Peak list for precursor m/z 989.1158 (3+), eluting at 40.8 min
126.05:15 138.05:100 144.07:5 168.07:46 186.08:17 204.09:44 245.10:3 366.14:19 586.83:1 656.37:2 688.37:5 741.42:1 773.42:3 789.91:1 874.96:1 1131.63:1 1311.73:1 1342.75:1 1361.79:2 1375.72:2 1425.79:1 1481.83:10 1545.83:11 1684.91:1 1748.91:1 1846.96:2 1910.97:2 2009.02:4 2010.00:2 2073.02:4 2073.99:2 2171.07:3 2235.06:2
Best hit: no peptide assigned

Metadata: Enzyme used for proteolysis: trypsin. The mass spectrometer was Q Exactive.